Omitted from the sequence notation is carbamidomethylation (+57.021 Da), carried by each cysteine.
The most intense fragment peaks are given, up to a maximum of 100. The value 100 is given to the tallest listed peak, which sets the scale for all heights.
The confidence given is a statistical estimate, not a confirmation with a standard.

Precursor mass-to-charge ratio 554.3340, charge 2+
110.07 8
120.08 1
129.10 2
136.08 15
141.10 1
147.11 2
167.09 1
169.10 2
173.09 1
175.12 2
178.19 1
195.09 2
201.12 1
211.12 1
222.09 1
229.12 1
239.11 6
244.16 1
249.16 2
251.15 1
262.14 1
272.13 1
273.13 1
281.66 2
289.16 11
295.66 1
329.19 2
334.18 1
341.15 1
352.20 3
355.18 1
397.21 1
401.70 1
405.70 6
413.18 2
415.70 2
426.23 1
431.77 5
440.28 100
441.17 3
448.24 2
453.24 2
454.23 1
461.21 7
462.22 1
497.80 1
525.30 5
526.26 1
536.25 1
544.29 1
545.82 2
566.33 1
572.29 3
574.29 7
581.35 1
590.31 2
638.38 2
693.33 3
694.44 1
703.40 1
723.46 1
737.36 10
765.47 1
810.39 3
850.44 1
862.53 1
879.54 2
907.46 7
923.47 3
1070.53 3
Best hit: LDPALIRPGR (confidence 30%) or LDPALLRPGR (confidence 30%) or IDPAILRPGR (confidence 30%) or IDPALLRPGR (confidence 10%)
Peaks accounted for for the first candidate:
141.10 int PA-CO
169.10 int PA
175.12 y1
201.12 a2
229.12 b2
329.19 y3
397.21 b4
431.77 y8-NH3^2
440.28 y8^2
497.80 y9^2
545.82 precursor-NH3^2
581.35 y5-NH3
694.44 y6-NH3
765.47 y7-NH3
862.53 y8-NH3
879.54 y8

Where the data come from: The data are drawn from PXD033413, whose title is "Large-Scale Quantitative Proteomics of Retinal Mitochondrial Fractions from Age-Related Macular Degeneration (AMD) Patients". The sample comes from Homo sapiens. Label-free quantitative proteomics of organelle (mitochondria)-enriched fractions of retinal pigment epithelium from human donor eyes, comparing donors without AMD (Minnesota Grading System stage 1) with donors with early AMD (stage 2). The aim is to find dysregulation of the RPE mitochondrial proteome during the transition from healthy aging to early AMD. Sample conditions: material: retinal pigment epithelium, organelle-enriched fraction; clinical group: early AMD (Minnesota Grading System stage 2). The protease used was trypsin. The measurements were made on Orbitrap Fusion Lumos.